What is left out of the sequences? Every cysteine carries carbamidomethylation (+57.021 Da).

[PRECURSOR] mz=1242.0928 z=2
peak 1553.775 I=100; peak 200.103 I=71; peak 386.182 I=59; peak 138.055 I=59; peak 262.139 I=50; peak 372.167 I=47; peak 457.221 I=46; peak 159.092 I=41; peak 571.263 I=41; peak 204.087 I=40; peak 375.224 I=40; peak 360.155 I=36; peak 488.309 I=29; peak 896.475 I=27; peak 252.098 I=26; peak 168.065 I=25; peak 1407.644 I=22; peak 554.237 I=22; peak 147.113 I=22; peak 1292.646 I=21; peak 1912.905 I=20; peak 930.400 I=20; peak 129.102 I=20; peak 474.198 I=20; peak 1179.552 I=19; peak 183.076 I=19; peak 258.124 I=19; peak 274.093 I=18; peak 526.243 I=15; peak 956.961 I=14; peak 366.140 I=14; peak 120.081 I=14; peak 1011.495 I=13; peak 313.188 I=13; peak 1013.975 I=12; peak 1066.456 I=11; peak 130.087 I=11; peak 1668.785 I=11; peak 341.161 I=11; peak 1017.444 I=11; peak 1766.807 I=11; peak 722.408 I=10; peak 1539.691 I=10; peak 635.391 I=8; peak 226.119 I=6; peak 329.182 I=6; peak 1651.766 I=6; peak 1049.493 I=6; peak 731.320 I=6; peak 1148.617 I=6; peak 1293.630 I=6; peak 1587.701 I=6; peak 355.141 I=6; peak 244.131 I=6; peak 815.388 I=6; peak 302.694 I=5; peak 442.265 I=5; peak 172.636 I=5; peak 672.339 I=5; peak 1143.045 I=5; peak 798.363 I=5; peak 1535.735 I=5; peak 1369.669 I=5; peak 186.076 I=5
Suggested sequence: AQWANPFDPSKTEDSSSFLIDK, 99%
Formula: C111H163N27O38
Monoisotopic mass: 2482.1652 Da
Bond coverage: 14 of 21
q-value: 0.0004
Species: Homo sapiens
Neutral mass: 2482.171 Da
Order not fixed by the main ion series: A1-Q2, P6-F7, P9-S10, K11-E13, S17-F18
Annotation: 147.113 = y1, 262.139 = y2, 375.224 = y3, 488.309 = y4, 722.408 = y6, 896.475 = y8, 1011.495 = y9, 1369.669 = y12, 1553.775 = y14, 1668.785 = y15, 1912.905 = y17, 956.961 = y17 2+, 1013.975 = y18 2+, 1049.493 = y19 2+, 200.103 = b2, 386.182 = b3, 457.221 = b4, 571.263 = b5, 815.388 = b7, 930.400 = b8, 1587.701 = b14, 129.102 = y1-H2O, 130.087 = y1-NH3, 244.131 = y2-H2O, 1535.735 = y14-H2O, 1651.766 = y15-NH3, 183.076 = b2-NH3, 554.237 = b5-NH3, 798.363 = b7-NH3, 258.124 = int. WA, 313.188 = int. PSK, 360.155 = int. PFD, 372.167 = int. WAN, 474.198 = int. NPFD, 672.339 = int. PFDPSK, 120.081 = Imm-F, 159.092 = Imm-W

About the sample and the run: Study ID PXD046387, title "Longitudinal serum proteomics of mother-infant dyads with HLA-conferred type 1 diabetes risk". The sample was taken from Homo sapiens. The sample was digested using trypsin. Acquired on Q Exactive HF with HCD.